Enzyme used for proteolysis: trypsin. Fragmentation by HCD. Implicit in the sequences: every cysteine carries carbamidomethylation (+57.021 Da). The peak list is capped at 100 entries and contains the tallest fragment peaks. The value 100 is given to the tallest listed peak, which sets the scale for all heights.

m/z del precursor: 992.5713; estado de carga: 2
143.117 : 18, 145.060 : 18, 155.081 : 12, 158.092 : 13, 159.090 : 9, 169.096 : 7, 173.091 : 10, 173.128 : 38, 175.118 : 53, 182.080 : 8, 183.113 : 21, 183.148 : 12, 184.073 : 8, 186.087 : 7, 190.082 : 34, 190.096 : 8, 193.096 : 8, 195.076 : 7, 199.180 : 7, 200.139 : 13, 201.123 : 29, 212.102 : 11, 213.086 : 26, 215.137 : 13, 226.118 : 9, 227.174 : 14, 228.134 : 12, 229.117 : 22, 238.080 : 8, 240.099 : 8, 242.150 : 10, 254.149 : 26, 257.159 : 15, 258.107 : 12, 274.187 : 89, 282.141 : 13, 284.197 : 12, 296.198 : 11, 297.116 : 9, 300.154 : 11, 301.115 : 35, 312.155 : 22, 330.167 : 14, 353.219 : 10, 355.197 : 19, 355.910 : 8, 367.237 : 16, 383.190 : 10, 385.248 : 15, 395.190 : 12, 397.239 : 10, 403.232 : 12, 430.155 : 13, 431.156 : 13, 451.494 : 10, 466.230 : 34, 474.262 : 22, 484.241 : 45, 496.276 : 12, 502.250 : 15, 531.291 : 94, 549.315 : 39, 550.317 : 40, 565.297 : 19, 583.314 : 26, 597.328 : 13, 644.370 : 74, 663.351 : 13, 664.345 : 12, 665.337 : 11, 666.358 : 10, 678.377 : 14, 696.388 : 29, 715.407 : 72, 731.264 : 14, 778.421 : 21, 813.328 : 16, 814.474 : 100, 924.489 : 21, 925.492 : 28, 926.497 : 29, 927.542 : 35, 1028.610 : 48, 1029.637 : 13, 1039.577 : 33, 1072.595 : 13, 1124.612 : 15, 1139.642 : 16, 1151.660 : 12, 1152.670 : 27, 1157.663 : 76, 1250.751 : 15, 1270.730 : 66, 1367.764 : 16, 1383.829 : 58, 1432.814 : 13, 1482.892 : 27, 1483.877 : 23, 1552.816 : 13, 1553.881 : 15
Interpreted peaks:
y1 +R 175.12
y2 +V 274.19
y3 +E 403.23
y4 +A 474.26
y5 +G 531.29
y6 +L 644.37
y7 +A 715.41
y8 +V 814.47
y10 +TL 1028.61
y11 +E 1157.66
y12 +I 1270.73
y13 +L 1383.83
y14 +V 1482.89
b2 +TV 201.12
b3 +E 330.17
b5 +TA 502.25
y1-17 158.09
y2-17 257.16
y11-18 1139.64
b2-18 183.11
b3-18 312.16
b5-18 484.24
b6-18 583.31
b7-18 696.39
b10-18 1039.58
b11-18 1152.67
a2 173.13
internal TA-18 155.08
internal TA 173.09
internal LI-28 199.18
internal TL 215.14
internal LI 227.17
internal VE 229.12
internal GAE-18 240.10
internal ALG 242.15
internal GAE 258.11
internal AVL 284.20
internal AEV 300.15
Ranked matches:
1. TVETAVLIETLVALGAEVR (almost certain, 99%)
Elemental formula: C88H154N22O29
Mass error: +1.4 ppm
Share of listed intensity explained: 56%
Cleavages seen: 15 of 18
Specificity: one end was not made by the enzyme
Order not shown by the fragments: T1-V2, T4-A5, T10-L11